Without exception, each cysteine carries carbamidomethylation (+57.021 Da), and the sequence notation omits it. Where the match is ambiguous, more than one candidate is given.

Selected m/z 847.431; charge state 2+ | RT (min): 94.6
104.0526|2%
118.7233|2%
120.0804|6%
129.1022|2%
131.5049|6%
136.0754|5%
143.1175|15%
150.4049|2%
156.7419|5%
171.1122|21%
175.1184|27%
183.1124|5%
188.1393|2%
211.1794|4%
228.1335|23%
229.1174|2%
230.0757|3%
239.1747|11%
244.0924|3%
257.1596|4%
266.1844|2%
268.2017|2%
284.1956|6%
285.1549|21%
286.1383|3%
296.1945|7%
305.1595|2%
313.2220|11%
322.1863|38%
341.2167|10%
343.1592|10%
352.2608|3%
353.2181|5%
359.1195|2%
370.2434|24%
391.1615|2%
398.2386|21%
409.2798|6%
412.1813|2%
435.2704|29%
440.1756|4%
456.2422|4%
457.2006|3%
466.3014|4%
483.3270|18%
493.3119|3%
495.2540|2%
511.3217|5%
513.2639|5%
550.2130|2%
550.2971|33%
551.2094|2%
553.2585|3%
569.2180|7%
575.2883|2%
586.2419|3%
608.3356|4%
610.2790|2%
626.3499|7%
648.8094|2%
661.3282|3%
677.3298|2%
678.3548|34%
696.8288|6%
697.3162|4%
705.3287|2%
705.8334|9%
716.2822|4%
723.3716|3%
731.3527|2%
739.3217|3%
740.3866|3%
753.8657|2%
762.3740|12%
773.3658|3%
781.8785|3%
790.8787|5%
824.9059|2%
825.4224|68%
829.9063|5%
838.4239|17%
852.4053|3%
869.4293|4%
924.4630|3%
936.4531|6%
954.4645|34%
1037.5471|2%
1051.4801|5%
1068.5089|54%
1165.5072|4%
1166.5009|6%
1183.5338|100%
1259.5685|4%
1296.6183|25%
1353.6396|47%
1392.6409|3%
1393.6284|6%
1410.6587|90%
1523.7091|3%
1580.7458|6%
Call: LGIGGLDNEFQDIFR - 99%
Molecular formula: C76H116N20O24
Calculated mass: 1692.8471 Da
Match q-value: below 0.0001
Matched peaks: 120.0804 Imm-F, 143.1175 a2, 171.1122 b2, 175.1184 y1, 228.1335 int(GIG), 229.1174 int(LD), 230.0757 int(DN), 244.0924 int(NE), 266.1844 b3-H2O, 284.1956 b3, 285.1549 int(GIGG), 286.1383 int(GLD), 305.1595 y2-NH3, 313.2220 a4, 322.1863 y2, 341.2167 b4, 343.1592 int(LDN), 359.1195 int(DNE), 370.2434 a5, 391.1615 int(NEF), 398.2386 b5, 435.2704 y3, 483.3270 a6, 493.3119 b6-H2O, 511.3217 b6, 550.2971 y4, 608.3356 b7-H2O, 626.3499 b7, 648.8094 y10²⁺, 661.3282 y5-NH3, 677.3298 y11²⁺, 678.3548 y5, 696.8288 y12-H2O²⁺, 697.3162 y12-NH3²⁺, 705.8334 y12²⁺, 723.3716 b8-NH3, 740.3866 b8, 753.8657 y13-NH3²⁺, 762.3740 y13²⁺, 781.8785 y14-H2O²⁺, 790.8787 y14²⁺, 825.4224 y6, 838.4239 precursor-H2O²⁺, 852.4053 b9-NH3, 869.4293 b9, 936.4531 y7-H2O, 954.4645 y7, 1051.4801 y8-NH3, 1068.5089 y8, 1166.5009 y9-NH3, 1183.5338 y9, 1296.6183 y10, 1353.6396 y11, 1392.6409 y12-H2O, 1393.6284 y12-NH3, 1410.6587 y12

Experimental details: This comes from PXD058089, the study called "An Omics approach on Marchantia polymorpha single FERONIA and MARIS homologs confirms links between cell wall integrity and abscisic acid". organism=Marchantia polymorpha. Cleavage enzyme: trypsin. Measured on Q Exactive Plus (HCD).